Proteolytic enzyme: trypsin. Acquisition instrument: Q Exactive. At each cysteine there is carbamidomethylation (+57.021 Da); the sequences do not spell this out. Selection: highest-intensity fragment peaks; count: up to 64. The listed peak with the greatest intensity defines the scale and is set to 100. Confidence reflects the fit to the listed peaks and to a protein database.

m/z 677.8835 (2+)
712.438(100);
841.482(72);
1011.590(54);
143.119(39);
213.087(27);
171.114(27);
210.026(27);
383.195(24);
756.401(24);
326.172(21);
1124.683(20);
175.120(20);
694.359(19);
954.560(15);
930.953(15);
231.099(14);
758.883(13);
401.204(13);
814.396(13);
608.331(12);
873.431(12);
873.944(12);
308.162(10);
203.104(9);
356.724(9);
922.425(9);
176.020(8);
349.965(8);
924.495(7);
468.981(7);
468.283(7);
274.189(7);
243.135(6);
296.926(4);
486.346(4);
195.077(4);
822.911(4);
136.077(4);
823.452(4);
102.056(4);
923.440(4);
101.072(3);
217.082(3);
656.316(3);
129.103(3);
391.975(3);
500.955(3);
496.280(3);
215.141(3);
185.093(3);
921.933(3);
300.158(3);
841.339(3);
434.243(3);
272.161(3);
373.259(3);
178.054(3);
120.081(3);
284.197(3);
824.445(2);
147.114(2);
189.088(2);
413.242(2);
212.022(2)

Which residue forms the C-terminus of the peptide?
Arginine, written R.

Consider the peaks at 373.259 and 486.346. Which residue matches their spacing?
The observed gap, 113.087, agrees with the residue mass of leucine or isoleucine (L/I), 113.084.

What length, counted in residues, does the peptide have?
Length: 12 residues.

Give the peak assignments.
175.12 (y(1)+); 274.19 (y(2)+); 373.26 (y(3)+); 486.35 (y(4)+); 712.44 (y(6)+); 356.72 (y(6)++); 841.48 (y(7)+); 954.56 (y(8)+); 1011.59 (y(9)+); 1124.68 (y(10)+); 231.10 (b(2)+); 401.20 (b(4)+); 213.09 (b(2)-H2O+); 326.17 (b(3)-H2O+); 383.20 (b(4)-H2O+); 496.28 (b(5)-H2O+); 102.06 (a(1)+); 203.10 (a(2)+); 143.12 (internal LG-CO); 171.11 (internal LG); 215.14 (internal TL); 243.14 (internal IE); 272.16 (internal TLG); 284.20 (internal LGI); 300.16 (internal GIE); 413.24 (internal LGIE)

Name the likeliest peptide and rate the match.
ETLGIEPELVVR
Confidence in the match: 99%

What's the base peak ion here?
m/z 712.438 is identified as y(6)+, representing the last 6 residues (PELVVR), charge 1+.

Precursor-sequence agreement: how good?
Theoretical m/z 677.8825; mass error +1.5 ppm.

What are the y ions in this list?
y1, y2, y3, y4, y6, y7, y8, y9 and y10.

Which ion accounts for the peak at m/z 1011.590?
m/z 1011.590 is assigned as y(9)+, that is, the last 9 residues (GIEPELVVR), charge 1+.